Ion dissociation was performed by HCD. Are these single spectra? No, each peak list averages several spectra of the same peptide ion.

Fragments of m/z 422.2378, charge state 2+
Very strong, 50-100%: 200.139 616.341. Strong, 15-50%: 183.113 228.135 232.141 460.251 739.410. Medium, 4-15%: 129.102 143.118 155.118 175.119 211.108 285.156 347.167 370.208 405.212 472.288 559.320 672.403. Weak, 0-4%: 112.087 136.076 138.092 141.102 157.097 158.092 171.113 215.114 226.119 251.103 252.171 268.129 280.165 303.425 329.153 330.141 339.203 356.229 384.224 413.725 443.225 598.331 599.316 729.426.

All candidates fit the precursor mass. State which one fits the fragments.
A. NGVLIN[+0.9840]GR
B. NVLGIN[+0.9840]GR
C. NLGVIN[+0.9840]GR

Candidate C.

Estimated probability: 99%
Assigned peaks: immonium R-NH3 (112.087) | internal GV-CO (129.102) | internal LG-CO (143.118) | internal GV (157.097) | y1-NH3 (158.092) | internal LG (171.113) | y1 (175.119) | a2 (200.139) | b2-NH3 (211.108) | y2-NH3 (215.114) | b2 (228.135) | y2 (232.141) | b3-NH3 (268.129) | y5^2 (280.165) | b3 (285.156) | y3-H2O (329.153) | y3-NH3 (330.141) | y3 (347.167) | a4 (356.229) | b4 (384.224) | prec-NH3^2 (413.725) | y4-NH3 (443.225) | y4 (460.251) | y5 (559.320) | y6-NH3 (599.316) | y6 (616.341) | y7 (729.426)